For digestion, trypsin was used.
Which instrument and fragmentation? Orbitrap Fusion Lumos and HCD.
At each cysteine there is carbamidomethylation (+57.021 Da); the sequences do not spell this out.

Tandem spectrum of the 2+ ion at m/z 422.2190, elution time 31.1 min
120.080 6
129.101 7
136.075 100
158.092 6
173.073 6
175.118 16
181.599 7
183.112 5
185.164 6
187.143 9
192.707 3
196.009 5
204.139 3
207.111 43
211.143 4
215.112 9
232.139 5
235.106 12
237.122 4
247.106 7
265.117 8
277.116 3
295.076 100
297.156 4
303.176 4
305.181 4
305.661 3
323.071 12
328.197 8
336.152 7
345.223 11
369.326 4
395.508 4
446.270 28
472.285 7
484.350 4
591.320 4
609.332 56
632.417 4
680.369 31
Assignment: YAYTIGR (99%)
PTMs: none; Formula: C39H58N10O11; Precursor mass error: -6.2 ppm; Share of listed intensity explained: 62%; Observed mass: 842.423 Da; Specificity: one end was not made by the enzyme; Order not fixed by the main ion series: none
Fragment annotation:
imm(Y) 136.08
y5 609.33
a2 207.11
y6 680.37
y4 446.27
y1 175.12
b2 235.11
y3 345.22
y2-NH3 215.11
y3-NH3 328.20
int. YT 265.12
int. AYT 336.15
int. YT-H2O 247.11
y1-NH3 158.09
y2 232.14
y5-H2O 591.32
int. YT-CO 237.12